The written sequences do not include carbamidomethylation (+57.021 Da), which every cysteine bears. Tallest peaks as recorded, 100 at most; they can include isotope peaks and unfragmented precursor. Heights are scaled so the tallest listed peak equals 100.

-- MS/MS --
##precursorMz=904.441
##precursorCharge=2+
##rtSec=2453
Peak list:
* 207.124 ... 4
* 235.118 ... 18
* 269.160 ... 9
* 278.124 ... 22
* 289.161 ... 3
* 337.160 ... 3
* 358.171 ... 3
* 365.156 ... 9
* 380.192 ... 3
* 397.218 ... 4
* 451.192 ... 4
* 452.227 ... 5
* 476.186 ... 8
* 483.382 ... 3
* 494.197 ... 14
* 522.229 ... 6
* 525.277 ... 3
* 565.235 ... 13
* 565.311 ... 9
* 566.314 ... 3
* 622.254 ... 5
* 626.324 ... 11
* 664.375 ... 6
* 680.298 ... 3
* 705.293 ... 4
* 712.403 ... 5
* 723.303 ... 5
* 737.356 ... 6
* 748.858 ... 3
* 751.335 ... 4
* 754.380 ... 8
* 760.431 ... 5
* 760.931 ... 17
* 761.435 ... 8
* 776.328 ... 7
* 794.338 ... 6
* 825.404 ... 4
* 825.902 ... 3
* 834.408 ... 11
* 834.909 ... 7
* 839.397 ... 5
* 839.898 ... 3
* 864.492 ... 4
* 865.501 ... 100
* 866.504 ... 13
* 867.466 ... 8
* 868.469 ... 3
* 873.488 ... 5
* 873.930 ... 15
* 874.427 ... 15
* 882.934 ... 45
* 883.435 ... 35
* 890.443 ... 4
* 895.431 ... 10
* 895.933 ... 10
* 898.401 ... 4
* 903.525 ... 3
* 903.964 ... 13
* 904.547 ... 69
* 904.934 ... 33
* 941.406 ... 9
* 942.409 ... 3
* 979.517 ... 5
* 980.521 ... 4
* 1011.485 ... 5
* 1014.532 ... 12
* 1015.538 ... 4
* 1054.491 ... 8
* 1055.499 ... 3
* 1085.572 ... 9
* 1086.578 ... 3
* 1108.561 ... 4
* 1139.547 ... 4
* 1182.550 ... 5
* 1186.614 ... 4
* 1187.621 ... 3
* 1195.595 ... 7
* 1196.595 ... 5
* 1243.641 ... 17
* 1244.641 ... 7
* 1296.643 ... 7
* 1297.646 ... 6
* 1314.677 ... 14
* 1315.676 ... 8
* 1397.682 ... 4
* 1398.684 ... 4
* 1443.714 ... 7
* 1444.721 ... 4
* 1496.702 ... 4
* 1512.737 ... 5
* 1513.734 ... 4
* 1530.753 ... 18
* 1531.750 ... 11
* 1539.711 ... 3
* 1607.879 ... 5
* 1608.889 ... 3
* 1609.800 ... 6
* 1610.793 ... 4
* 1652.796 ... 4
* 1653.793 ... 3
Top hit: (carb)-PHSEAGTAFIQTQQLH
How sure: 0.99
Modifications: carbamylation on the N-terminus; Monoisotopic mass: 1806.8649 Da; Protein match: Pyruvate kinase PKM (PKM, P14618); Taxon: Homo sapiens; Stretches of unproven order: none
Peak labels:
m/z 269.160: y2
m/z 278.124: b2
m/z 337.160: a3
m/z 358.171: QTQ internal
m/z 365.156: b3
m/z 380.192: y3-NH3
m/z 397.218: y3
m/z 476.186: b4-H2O
m/z 494.197: b4
m/z 525.277: y4
m/z 565.235: b5
m/z 622.254: b6
m/z 626.324: y5
m/z 705.293: b7-H2O
m/z 723.303: b7
m/z 737.356: y6-NH3
m/z 754.380: y6
m/z 776.328: b8-H2O
m/z 794.338: b8
m/z 825.404: y15-H2O^2
m/z 825.902: y15-H2O^2 isotope
m/z 834.408: y15^2
m/z 834.909: y15^2 isotope
m/z 867.466: y7
m/z 868.469: y7 isotope
m/z 895.431: prec-H2O^2
m/z 895.933: prec-H2O^2 isotope
m/z 941.406: b9
m/z 942.409: b9 isotope
m/z 1014.532: y8
m/z 1015.538: y8 isotope
m/z 1054.491: b10
m/z 1055.499: b10 isotope
m/z 1085.572: y9
m/z 1086.578: y9 isotope
m/z 1182.550: b11
m/z 1186.614: y10
m/z 1187.621: y10 isotope
m/z 1243.641: y11
m/z 1244.641: y11 isotope
m/z 1314.677: y12
m/z 1315.676: y12 isotope
m/z 1443.714: y13
m/z 1444.721: y13 isotope
m/z 1512.737: y14-H2O
m/z 1513.734: y14-H2O isotope
m/z 1530.753: y14
m/z 1531.750: y14 isotope
m/z 1539.711: b14
m/z 1652.796: b15
m/z 1653.793: b15 isotope

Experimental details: The specimen is from Homo sapiens. Experimental condition: strain: BT-474; material: cultured breast cancer cells; extract: full proteome, hydrophilic strong anion exchange fractionation; fraction: 9. The spectra were recorded with HCD fragmentation.